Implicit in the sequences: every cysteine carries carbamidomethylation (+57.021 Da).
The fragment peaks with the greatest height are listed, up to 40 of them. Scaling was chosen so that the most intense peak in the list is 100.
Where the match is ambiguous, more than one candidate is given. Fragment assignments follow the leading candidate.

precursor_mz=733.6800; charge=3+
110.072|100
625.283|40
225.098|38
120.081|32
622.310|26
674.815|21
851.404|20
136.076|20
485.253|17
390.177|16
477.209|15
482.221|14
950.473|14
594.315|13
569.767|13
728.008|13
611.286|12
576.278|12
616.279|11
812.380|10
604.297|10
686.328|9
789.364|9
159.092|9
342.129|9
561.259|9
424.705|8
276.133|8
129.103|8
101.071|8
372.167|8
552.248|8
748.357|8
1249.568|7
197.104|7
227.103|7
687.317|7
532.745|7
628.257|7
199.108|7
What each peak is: 110.072 (immonium H), 625.283 (b11^2), 225.098 (b2), 120.081 (immonium F), 622.310 (b5), 674.815 (b12^2), 851.404 (y7), 485.253 (b4), 390.177 (y3), 477.209 (y4), 482.221 (b8^2), 950.473 (y8), 594.315 (a5), 728.008 (precursor-NH3^3), 576.278 (y5), 616.279 (b11-H2O^2), 812.380 (b14^2), 604.297 (b5-H2O), 686.328 (y6-H2O), 789.364 (y14^2), 342.129 (int(PED)), 561.259 (b10^2), 424.705 (b7^2), 276.133 (int(FQ)), 101.071 (immonium Q), 372.167 (y3-H2O), 552.248 (b10-H2O^2), 748.357 (b13^2), 1249.568 (b11), 197.104 (a2), 227.103 (int(PE)), 687.317 (y6-NH3), 532.745 (b9^2), 628.257 (int(PEDTGQ)), 199.108 (int(PE-CO))
Sequences that fit: {"HSLFHPEDTGQVFQVSHSF": "99%"}
Modifications: none
Elemental formula: C100H139N27O30
Monoisotopic mass: 2198.0181 Da
Error: +0.0 ppm
Matched intensity: 90%
Protein: Prostate-specific antigen (KLK3, P07288)
Protein's organism: Homo sapiens

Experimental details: The material is from Homo sapiens. Sample details: material: prostate tissue, formalin-fixed paraffin-embedded; method: Super-SILAC spike-in standard, SAX fractionation, Q Exactive; extract: whole cell protein extract, FASP digest. Fragmentation mode: HCD.